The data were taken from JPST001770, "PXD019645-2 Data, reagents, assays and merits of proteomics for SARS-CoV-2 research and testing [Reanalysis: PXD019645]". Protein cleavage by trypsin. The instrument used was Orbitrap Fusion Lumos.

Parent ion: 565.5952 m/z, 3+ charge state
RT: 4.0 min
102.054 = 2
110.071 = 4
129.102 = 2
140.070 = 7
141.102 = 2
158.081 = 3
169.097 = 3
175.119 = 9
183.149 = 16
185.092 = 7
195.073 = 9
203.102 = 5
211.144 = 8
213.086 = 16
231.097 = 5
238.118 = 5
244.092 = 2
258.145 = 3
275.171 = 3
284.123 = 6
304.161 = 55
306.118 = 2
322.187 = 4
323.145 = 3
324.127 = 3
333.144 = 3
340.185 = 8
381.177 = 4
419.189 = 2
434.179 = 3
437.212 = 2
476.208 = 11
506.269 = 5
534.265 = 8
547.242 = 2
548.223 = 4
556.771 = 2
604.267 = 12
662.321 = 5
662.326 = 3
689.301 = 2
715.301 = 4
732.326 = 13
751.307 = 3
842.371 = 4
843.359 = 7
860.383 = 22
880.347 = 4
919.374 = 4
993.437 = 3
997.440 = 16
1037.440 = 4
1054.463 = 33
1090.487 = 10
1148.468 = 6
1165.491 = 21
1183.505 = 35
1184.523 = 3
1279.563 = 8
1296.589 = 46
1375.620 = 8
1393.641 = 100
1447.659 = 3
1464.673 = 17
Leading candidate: ETAPLEGHQQQGDER - confident, 99%
PTMs: none | Theoretical neutral mass: 1693.7656 Da | Explained intensity: 84% | Backbone bonds with an ion: 13 of 14 | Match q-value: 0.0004
Annotation: 102.054 a1; 110.071 immonium H; 141.102 AP-CO internal; 169.097 AP internal; 175.119 y1; 183.149 PL-CO internal; 203.102 a2; 211.144 PL internal; 213.086 b2-H2O; 231.097 b2; 284.123 b3-H2O; 304.161 y2; 306.118 EGH-H2O internal; 323.145 GHQ internal; 324.127 EGH internal; 340.185 PLE internal; 381.177 b4-H2O; 419.189 y3; 437.212 LEGH internal; 476.208 y4; 534.265 PLEGH internal; 604.267 y5; 662.321 PLEGHQ internal; 715.301 y6-NH3; 732.326 y6; 842.371 y7-H2O; 843.359 y7-NH3; 860.383 y7; 997.440 y8; 1037.440 y9-NH3; 1054.463 y9; 1165.491 y10-H2O; 1183.505 y10; 1279.563 y11-NH3; 1296.589 y11; 1375.620 y12-H2O; 1393.641 y12; 1447.659 y13-NH3; 1464.673 y13